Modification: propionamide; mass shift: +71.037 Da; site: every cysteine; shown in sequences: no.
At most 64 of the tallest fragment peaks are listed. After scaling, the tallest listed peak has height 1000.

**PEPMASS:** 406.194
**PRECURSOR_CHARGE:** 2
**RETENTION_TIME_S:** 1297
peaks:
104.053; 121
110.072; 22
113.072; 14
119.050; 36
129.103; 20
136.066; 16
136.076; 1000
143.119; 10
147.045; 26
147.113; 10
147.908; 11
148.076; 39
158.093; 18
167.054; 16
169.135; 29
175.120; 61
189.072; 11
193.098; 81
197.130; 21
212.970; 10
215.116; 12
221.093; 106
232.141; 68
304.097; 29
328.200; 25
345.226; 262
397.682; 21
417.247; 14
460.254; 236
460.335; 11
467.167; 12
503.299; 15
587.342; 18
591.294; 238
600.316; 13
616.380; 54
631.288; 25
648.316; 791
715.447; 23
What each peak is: {"imm(M)": 104.05, "imm(Y)": 136.08, "y1-NH3+": 158.09, "y1+": 175.12, "GM internal": 189.07, "a2+": 193.10, "y2-NH3+": 215.12, "b2+": 221.09, "y2+": 232.14, "GMD internal": 304.10, "y3-NH3+": 328.20, "y3+": 345.23, "precursor-NH3++": 397.68, "y4+": 460.25, "y5+": 591.29, "y6-NH3+": 631.29, "y6+": 648.32}
Top candidate: YGMDIGR
Match confidence: 0.99
Theoretical neutral mass: 810.3694 Da
Bonds covered: 6 of 6
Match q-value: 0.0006
Termini: one end was not made by the enzyme
Stretches of unproven order: none

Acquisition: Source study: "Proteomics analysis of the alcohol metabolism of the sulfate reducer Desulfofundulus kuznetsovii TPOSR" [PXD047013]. Taxonomy: Desulfofundulus sp. TPOSR. The sample: strain: TPOSR (DSM 110707); genome: GCF_011393055.1; material: cells; treatment: lactate (20 mM) as electron donor; time: mid-exponential phase. Cleaved with trypsin. Which instrument and fragmentation? Orbitrap Exploris 480 and HCD.